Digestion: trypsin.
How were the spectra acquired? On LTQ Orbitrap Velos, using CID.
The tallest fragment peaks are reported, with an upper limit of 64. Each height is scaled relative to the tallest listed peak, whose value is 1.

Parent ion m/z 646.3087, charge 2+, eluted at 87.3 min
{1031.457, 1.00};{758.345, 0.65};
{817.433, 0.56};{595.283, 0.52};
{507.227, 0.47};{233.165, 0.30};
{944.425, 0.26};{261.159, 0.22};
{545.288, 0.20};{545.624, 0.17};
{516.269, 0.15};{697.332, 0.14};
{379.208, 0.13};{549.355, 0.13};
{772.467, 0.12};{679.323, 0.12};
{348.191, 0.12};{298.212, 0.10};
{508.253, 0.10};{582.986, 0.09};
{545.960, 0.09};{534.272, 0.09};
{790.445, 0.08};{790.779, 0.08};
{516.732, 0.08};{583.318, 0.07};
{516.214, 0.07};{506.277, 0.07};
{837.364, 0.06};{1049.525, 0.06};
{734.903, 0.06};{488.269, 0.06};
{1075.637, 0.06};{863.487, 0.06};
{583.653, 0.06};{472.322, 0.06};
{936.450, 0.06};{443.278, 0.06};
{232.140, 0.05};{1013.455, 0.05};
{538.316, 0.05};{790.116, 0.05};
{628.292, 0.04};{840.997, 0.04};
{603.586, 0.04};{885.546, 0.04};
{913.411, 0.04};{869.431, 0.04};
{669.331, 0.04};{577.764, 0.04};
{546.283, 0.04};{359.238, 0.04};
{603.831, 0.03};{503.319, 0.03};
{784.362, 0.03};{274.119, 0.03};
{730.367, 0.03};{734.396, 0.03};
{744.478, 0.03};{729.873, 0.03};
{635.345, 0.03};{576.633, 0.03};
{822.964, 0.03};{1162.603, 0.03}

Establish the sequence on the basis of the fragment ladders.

The precursor m/z of 646.3087 at charge 2+ translates to a neutral mass of 1290.603 Da.

y series | from C-terminus | start H2O + H+ (19.018):
y2 232.140: +213.122 = a mass that would fit G + R, or N + V
y3 379.208: +147.068 = F
y4 508.253: +129.045 = E
y5 595.283: +87.030 = S
y6 758.345: +163.062 = Y
y7 944.425: +186.080 = W
y8 1031.457: +87.032 = S
The last y ion falls 260.15 short of MH+, which corresponds to a mass that would fit F + L/I

b-ion ladder, read starting at the N-terminus, from a single proton (1.007):
b2 261.159: +260.152 = a mass that would fit F + L/I
b3 348.191: +87.032 = S
b4 534.272: +186.081 = W
b5 697.332: +163.060 = Y
b6 784.362: +87.030 = S
b7 913.411: +129.049 = E
Going from the last b ion to the whole peptide (MH+ minus water): 360.19 = a stretch that the mass alone does not identify

Together the steps give [260.152 Da]SWYSEF[213.122 Da], with each open stretch written as its mass.

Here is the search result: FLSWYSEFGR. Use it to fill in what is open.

260.152 = FL (calculated 260.152)
213.122 = GR (calculated 213.123)
Whole peptide: calculated 1290.603 Da, measured 1290.603.

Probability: 0.99
Marked peaks:
y2 232.14
a2 233.17
b2 261.16
int. SW 274.12
b3 348.19
y3 379.21
a4 506.28
y8-H2O^2 507.23
y4 508.25
b4 534.27
y5 595.28
b5-H2O 679.32
b5 697.33
y6 758.35
b6 784.36
b7 913.41
y7 944.43
y8-H2O 1013.46
y8 1031.46